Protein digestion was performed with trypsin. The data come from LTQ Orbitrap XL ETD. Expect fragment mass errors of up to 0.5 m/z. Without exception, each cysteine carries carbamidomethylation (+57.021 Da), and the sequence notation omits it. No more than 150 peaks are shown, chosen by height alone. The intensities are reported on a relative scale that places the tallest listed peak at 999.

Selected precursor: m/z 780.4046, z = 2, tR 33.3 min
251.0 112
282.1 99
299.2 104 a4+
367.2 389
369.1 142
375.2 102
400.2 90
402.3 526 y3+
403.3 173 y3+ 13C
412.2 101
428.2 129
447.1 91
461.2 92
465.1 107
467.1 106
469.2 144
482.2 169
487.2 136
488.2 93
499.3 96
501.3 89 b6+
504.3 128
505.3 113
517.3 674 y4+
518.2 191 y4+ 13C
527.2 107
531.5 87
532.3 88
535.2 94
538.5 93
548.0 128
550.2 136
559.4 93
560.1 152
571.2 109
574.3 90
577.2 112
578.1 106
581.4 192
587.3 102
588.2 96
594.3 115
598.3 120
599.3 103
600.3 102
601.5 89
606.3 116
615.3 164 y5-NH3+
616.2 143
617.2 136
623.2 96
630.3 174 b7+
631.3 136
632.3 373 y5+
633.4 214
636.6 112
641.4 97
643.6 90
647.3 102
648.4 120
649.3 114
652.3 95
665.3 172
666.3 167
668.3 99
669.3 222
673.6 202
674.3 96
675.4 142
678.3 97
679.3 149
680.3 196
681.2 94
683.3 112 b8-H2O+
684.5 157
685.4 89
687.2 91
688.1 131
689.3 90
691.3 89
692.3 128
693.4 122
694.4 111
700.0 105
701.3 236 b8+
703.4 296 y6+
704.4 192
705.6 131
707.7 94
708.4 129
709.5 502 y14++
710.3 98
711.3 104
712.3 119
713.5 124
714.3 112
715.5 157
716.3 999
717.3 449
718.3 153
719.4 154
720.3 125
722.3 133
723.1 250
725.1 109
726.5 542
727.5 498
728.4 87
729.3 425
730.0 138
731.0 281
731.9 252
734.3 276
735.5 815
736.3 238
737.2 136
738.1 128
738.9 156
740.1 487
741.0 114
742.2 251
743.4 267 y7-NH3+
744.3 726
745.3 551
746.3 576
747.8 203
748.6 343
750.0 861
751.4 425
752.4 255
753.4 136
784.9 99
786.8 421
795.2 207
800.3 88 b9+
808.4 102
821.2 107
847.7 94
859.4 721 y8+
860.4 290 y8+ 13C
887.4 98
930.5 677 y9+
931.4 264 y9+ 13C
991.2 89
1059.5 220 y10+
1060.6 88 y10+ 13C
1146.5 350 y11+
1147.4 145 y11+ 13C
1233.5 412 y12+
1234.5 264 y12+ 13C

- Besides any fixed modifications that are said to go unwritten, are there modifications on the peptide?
  No reportable modification.

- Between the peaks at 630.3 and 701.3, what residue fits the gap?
  The residue matching the gap of 71.0 is alanine (A), residue mass 71.0.

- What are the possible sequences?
  AAALSSEAVGADDKVR, 99%

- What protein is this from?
  EF-hand domain-containing protein (TCDM_03738, V5DJB6), residues 440 to 455.

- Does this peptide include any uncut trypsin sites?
  1, C-terminal to K14.

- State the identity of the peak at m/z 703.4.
  At m/z 703.4: y6+, corresponding to the last 6 residues (ADDKVR), charge 1+.